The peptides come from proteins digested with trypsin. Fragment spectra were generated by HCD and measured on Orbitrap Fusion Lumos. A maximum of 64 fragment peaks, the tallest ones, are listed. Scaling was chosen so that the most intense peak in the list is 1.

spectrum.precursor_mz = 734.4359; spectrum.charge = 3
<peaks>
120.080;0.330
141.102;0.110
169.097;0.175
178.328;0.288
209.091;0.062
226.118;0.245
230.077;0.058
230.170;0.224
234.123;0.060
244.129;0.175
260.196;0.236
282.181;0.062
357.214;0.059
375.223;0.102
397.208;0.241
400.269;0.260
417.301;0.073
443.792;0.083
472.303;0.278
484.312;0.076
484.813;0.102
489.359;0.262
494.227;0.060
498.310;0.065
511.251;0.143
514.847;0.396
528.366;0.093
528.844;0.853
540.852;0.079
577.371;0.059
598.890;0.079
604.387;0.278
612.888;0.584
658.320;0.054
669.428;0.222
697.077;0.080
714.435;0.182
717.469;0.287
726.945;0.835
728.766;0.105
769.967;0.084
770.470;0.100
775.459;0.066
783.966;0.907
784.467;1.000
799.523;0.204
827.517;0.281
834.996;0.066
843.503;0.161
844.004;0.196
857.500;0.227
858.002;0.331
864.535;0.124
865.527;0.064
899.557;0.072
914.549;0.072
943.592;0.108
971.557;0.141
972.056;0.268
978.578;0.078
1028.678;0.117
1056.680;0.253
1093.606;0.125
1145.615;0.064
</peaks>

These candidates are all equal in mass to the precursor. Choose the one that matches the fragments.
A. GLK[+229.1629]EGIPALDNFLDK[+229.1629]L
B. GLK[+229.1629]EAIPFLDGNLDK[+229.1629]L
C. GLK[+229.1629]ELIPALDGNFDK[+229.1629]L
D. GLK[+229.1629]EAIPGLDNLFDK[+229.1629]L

GLK[+229.1629]EGIPALDNFLDK[+229.1629]L, option A.

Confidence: near certain
Peaks accounted for: 489.359 is y2; 604.387 is y3; 717.469 is y4; 864.535 is y5; 978.578 is y6; 1093.606 is y7; 528.366 is b3; 714.435 is b5; 827.517 is b6; 498.310 is b8^2+; 799.523 is a6; 728.766 is precursor-NH3^3+; 120.080 is imm. F; 230.170 is intact tag